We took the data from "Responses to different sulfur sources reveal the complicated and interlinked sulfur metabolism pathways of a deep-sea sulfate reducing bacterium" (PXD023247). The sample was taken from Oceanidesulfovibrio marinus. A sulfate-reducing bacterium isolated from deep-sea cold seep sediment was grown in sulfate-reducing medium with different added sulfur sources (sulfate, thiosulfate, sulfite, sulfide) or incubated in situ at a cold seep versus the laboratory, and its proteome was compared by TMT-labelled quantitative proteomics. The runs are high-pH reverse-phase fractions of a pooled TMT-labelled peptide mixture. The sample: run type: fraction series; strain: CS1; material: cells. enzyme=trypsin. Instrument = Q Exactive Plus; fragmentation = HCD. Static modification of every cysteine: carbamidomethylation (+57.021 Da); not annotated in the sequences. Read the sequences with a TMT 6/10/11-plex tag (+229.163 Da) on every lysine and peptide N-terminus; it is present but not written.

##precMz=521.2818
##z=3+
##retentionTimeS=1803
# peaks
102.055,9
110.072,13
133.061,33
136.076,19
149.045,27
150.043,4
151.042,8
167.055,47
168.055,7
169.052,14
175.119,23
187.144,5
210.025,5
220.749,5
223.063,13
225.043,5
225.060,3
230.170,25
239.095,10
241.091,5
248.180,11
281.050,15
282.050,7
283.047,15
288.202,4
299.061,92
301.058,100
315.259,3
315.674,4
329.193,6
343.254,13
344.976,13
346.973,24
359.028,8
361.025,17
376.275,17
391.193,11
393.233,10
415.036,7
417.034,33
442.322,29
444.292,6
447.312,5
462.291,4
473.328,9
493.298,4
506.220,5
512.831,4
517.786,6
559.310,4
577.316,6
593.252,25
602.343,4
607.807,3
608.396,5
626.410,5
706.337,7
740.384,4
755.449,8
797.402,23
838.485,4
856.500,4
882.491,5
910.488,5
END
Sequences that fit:
1. IVPSETLSDTDR, 99%
Calculated monoisotopic mass: 1560.8198 Da; Intensity explained: 20%; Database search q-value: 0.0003; Neutral mass: 1560.824 Da
Fragment ions: 102.055 imm. E, 175.119 y1, 230.170 intact tag, 315.259 a1, 343.254 b1, 391.193 y3, 442.322 b2, 506.220 y4, 593.252 y5, 608.396 b4-H2O, 626.410 b4, 706.337 y6, 755.449 b5, 838.485 b6-H2O, 856.500 b6